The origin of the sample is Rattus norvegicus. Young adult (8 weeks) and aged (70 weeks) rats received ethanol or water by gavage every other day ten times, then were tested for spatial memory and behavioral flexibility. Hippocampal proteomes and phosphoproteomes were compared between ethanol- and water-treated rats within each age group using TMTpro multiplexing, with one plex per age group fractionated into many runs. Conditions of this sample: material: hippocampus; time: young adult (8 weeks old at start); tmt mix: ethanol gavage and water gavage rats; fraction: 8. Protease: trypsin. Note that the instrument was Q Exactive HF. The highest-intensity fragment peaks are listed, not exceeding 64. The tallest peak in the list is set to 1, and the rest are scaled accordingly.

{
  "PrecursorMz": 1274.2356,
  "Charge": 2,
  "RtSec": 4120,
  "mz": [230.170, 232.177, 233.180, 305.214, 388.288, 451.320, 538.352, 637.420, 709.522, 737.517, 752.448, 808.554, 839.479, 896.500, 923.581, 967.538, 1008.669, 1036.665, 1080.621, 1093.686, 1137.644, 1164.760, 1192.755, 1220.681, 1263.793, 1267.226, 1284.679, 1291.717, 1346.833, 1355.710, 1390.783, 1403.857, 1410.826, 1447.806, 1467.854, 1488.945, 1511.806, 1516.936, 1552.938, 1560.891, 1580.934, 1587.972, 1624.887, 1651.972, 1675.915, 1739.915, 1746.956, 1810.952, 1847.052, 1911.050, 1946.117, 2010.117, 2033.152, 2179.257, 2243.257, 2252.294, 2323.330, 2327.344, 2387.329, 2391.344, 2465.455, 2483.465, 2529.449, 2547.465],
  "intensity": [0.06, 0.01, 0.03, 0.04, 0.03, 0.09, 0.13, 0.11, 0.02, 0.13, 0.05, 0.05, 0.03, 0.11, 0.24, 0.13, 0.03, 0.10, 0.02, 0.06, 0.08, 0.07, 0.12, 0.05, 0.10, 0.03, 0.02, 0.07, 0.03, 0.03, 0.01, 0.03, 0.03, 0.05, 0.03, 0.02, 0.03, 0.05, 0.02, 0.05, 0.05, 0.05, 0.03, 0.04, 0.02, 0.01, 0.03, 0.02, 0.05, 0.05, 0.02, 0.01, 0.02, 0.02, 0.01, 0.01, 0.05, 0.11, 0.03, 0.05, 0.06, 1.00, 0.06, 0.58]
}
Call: [+304.2071]-K[+304.2071]ADIGVAM[+15.9949]GIAGSDVSK[+304.2071]
Probability: 99%
Other possibilities: -
Monoisotopic mass: 2546.4560 Da; Explained intensity: 67%; Cleavages seen: 16 of 16; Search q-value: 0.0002; Order not shown by the fragments: none
Ions assigned: 451.320 is y1, 538.352 is y2, 637.420 is y3, 752.448 is y4, 839.479 is y5, 896.500 is y6, 967.538 is y7, 1080.621 is y8, 1137.644 is y9, 1284.679 is y10, 1355.710 is y11, 1511.806 is y13, 1624.887 is y14, 1739.915 is y15, 1810.952 is y16, 737.517 is b1, 808.554 is b2, 923.581 is b3, 1036.665 is b4, 1093.686 is b5, 1192.755 is b6, 1263.793 is b7, 1410.826 is b8, 1467.854 is b9, 1580.934 is b10, 1651.972 is b11, 1911.050 is b14, 2010.117 is b15, 1220.681 is y10-CH4SO, 1291.717 is y11-CH4SO, 1390.783 is y12-CH4SO, 1447.806 is y13-CH4SO, 1560.891 is y14-CH4SO, 1675.915 is y15-CH4SO, 1746.956 is y16-CH4SO, 1346.833 is b8-CH4SO, 1403.857 is b9-CH4SO, 1516.936 is b10-CH4SO, 1587.972 is b11-CH4SO, 1847.052 is b14-CH4SO, 1946.117 is b15-CH4SO, 2033.152 is b16-CH4SO, 709.522 is a1, 1008.669 is a4, 1164.760 is a6, 1552.938 is a10, 2547.465 is precursor, 305.214 is intact tag